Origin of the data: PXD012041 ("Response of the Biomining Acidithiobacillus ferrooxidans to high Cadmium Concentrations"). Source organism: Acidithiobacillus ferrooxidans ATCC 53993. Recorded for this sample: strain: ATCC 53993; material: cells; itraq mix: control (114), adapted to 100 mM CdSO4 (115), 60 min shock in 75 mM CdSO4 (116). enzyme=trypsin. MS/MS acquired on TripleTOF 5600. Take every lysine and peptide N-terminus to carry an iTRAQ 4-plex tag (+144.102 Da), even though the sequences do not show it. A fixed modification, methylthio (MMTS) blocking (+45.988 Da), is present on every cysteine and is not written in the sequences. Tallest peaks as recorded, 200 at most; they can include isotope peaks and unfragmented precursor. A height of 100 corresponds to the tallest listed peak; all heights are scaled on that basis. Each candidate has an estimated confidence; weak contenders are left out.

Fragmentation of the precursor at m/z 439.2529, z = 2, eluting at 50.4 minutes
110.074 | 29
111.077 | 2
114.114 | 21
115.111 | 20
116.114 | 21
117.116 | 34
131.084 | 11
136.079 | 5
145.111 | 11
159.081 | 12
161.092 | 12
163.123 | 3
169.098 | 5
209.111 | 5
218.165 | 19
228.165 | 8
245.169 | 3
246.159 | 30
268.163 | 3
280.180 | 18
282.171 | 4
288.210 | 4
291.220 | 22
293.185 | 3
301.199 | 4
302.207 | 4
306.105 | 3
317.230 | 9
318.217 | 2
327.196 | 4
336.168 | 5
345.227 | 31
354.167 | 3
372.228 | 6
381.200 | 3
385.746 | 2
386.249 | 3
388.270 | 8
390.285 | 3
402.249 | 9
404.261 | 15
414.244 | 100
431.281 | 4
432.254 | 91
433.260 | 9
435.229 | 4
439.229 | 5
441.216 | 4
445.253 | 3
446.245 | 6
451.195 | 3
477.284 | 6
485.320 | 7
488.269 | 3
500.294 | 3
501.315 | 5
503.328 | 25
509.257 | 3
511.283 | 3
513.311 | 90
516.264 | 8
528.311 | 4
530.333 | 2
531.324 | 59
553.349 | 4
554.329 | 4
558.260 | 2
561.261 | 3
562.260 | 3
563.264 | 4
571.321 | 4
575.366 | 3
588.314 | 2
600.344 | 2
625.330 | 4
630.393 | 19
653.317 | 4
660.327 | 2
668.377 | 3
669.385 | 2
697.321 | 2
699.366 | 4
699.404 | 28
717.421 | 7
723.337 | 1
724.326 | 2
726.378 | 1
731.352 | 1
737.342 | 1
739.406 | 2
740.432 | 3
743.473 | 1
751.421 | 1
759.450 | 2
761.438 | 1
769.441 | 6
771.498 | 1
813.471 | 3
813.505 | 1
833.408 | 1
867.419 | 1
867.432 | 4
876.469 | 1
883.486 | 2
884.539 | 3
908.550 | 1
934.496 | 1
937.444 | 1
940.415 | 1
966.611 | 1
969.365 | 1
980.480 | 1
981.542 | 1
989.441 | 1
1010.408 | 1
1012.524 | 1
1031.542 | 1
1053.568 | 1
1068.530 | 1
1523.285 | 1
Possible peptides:
#1 TVSVVSAA, 99%
Mods: only the fixed ones
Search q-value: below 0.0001
Precursor neutral mass: 876.491 Da
Order not fixed by the main ion series: none
Peak annotations: 414.244 b3-H2O, 432.254 b3, 513.311 b4-H2O, 531.324 b4, 117.116 tag reporter, 345.227 b2, 246.159 b1, 699.404 b6-H2O, 503.328 a4, 114.114 tag reporter, 116.114 tag reporter, 115.111 tag reporter, 218.165 a1, 630.393 b5, 404.261 a3, 161.092 y2, 145.111 whole tag, 317.230 a2, 433.260 b3 13C, 717.421 b6